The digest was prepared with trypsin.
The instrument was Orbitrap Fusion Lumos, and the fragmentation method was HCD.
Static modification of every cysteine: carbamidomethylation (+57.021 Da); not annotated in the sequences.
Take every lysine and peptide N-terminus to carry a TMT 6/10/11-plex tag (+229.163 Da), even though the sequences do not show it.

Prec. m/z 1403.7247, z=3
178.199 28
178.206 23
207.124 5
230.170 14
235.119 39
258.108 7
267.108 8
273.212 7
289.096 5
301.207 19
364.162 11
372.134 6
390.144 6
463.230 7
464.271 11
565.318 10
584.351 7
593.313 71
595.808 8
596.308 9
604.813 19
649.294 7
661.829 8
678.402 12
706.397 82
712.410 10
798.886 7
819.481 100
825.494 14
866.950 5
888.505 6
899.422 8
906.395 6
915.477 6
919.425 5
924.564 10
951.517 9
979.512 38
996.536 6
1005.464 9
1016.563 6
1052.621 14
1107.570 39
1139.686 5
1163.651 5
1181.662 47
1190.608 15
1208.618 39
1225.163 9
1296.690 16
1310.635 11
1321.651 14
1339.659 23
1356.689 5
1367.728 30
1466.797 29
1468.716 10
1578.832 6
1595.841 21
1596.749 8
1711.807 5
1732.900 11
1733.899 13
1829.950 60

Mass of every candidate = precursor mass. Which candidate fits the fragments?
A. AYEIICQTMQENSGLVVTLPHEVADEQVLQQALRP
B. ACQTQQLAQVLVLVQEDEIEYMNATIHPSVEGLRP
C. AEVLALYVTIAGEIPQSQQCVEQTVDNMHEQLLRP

A, peptide AYEIICQTMQENSGLVVTLPHEVADEQVLQQALRP. Match counts for b and y ions: 24 for A, 1 for B and 1 for C.

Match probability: 99%
Peak labels:
| m/z | ion |
|---|---|
| 819.481 | b5 |
| 706.397 | b4 |
| 593.313 | b3 |
| 1829.950 | y16 |
| 1181.662 | y10 |
| 235.119 | int PH |
| 1208.618 | b8 |
| 1107.570 | b7 |
| 979.512 | b6 |
| 1367.728 | y12 |
| 1466.797 | y13 |
| 1339.659 | b9 |
| 1595.841 | y14 |
| 301.207 | b1 |
| 1296.690 | y11 |
| 1190.608 | b8-H2O |
| 1052.621 | y9 |
| 825.494 | y7 |
| 1321.651 | b9-H2O |
| 230.170 | intact tag |
| 1733.899 | y15 M+1 |
| 678.402 | a4 |
| 364.162 | int PHE |
| 464.271 | b2 |
| 1732.900 | y15 |
| 712.410 | y6 |
| 924.564 | y8 |
| 565.318 | a3 |
| 951.517 | a6 |
| 1596.749 | b11 |
| 267.108 | int HE |
| 463.230 | int PHEV |
| 649.294 | int PHEVAD |
| 273.212 | a1 |
| 584.351 | y5 |
| 258.108 | int QE |
| 372.134 | int CQT-H2O |
| 390.144 | int CQT |
| 915.477 | y16 2+ |
| 207.124 | int PH-CO |
| 289.096 | int CQ |
| 866.950 | y15 2+ |
| 1163.651 | y10-H2O |